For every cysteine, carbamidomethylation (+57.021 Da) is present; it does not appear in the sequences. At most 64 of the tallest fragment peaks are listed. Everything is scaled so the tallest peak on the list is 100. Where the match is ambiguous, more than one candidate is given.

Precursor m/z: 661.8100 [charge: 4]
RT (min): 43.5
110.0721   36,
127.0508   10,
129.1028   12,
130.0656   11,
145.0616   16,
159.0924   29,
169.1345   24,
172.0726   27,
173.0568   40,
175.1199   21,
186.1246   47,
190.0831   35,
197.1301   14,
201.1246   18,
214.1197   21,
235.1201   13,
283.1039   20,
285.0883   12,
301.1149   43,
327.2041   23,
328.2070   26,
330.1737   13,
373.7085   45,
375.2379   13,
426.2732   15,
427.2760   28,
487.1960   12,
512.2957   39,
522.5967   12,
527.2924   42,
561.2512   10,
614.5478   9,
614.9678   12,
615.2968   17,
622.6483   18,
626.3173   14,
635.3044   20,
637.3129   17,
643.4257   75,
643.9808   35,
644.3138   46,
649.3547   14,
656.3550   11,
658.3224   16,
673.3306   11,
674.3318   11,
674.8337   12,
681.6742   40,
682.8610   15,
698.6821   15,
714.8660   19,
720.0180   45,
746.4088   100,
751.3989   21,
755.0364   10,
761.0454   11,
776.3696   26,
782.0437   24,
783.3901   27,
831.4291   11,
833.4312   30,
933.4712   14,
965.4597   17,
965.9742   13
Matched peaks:
175.1199: y1
375.2379: y3
512.2957: y4
649.3547: y5
746.4088: y6
373.7085: y6++
527.2924: y9++
658.3224: y11++
714.8660: y12++
783.3901: y13++
522.5967: y13+++
614.9678: y15+++
965.4597: y16++
643.9808: y16+++
681.6742: y17+++
720.0180: y18+++
782.0437: y19+++
173.0568: b2
301.1149: b3
487.1960: b4
751.3989: y13-CH4SO++
933.4712: y16-CH4SO++
283.1039: b3-H2O
145.0616: a2
201.1246: int LS
235.1201: int HP
561.2512: int YHLM[+15.9949]
110.0721: Imm-H
159.0924: Imm-W
615.2968: y15+++ isotope
644.3138: y16+++ isotope
Rank 1: DGQWDLSNYHLM[+15.9949]DLGHPHHSIR
Assignment confidence: near certain
Other candidates: none found
Mods: oxidation on M12
Formula: C115H166N36O35S
Error: +2.7 ppm
Bond coverage: 15 of 21
Species: Homo sapiens
Neutral mass: 2643.211 Da
Order taken from the database: D1-G2, N8-Y9, M12-D13, L14-H16, S20-I21

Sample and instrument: The sample material stems from Homo sapiens. The fragments were produced by HCD.